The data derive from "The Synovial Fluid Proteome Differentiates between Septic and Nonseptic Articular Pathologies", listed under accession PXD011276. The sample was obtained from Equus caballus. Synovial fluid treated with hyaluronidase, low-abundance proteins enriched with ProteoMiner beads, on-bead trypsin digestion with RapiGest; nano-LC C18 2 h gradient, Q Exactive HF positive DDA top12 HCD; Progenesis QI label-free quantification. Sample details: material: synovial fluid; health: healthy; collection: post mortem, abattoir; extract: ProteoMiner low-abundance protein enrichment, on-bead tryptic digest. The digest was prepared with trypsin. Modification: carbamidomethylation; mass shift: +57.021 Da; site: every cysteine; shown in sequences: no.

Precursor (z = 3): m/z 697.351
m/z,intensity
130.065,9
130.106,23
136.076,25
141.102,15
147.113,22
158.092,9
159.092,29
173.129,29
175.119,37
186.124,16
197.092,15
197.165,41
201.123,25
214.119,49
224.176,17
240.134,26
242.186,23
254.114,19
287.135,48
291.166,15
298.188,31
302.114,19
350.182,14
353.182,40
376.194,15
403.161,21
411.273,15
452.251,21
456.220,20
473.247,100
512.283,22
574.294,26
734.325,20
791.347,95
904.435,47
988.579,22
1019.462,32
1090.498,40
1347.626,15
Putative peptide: KIWDTVEKADIGCTPGSGR (99%)
Modifications: only the fixed ones
Formula: C89H144N26O30S
Calculated mass: 2089.0262 Da
Intensity explained: 56%
Bonds covered: 11 of 18
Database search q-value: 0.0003
Source protein: Complement C3 (C3, A0A9L0RG95)
Location: 687-705
Observed mass: 2089.031 Da
Residues the ladder does not order: K1-I2, W3-V6, E7-K8, G16-G18
Annotation: y1-NH3 (158.092), immonium W (159.092), int TV-CO (173.129), y1 (175.119), int TV (201.123), b2-H2O (224.176), b2 (242.186), int WD (302.114), y4 (376.194), int WDT (403.161), y5-NH3 (456.220), y5 (473.247), y6 (574.294), y7 (734.325), y8 (791.347), y9 (904.435), y10 (1019.462), y11 (1090.498), y13 (1347.626)